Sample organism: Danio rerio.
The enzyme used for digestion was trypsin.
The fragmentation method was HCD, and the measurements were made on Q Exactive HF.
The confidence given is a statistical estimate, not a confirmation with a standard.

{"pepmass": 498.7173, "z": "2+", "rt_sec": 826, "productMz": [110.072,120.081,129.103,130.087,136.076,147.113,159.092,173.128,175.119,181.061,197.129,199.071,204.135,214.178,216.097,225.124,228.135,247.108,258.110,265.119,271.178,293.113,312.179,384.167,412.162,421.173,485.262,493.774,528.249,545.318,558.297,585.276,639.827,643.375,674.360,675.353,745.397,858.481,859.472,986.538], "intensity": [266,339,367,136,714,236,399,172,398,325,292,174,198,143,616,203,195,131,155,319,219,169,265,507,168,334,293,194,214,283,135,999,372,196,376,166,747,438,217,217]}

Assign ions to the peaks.
175.119: y1 +R
312.179: y2 +H
528.249: y4 +SE
585.276: y5 +G
412.162: b4
384.167: a4
110.072: Imm-H
159.092: Imm-W

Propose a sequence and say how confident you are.
[-17.0265]-QGGWGSEHR
Certainty: very high, 99%
Other candidates: n/a
Another precursor seems to contribute: SQYEQLAEQNRK, 3+, precursor 498.58. Ions: y1 147.113, b2 216.097, y4 545.318, y5 674.360, y6 745.397, y7 858.481, y8 986.538